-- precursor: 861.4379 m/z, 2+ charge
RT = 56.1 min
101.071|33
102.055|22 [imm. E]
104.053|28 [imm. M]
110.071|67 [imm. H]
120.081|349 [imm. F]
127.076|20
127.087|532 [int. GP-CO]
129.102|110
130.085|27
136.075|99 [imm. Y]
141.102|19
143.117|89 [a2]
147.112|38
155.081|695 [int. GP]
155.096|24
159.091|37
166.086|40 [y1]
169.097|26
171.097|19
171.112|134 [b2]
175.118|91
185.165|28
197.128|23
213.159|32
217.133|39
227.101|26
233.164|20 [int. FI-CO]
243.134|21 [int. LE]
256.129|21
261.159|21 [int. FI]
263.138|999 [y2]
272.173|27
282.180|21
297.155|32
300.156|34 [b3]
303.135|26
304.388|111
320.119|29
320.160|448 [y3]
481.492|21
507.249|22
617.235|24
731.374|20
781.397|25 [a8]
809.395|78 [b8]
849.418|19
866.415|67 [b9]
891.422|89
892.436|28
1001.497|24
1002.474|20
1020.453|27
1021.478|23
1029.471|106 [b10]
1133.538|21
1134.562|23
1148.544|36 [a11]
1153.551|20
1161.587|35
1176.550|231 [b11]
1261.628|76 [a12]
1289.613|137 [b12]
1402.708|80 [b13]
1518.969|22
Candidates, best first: {"GLEIGMAHGYFIIGPF": "99%"}
Molecular formula: C83H120N18O20S | Theoretical neutral mass: 1720.8647 Da | Intensity explained: 77% | Bonds covered: 10 of 15 | Neutral mass: 1720.861 Da | Order not fixed by the main ion series: G1-L2, I4-H8

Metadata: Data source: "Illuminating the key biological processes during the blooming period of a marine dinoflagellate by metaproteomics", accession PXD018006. The sample was sourced from Prorocentrum donghaiense. Trypsin digestion, Strata-X C18 desalting, high-pH reversed-phase fractionation into 10 fractions, each analysed twice by nano-LC-MS/MS on a Q Exactive HF, data-dependent top-30 acquisition, label-free. Protease used: trypsin. Peptides were fragmented with HCD and the spectra were recorded on Q Exactive HF.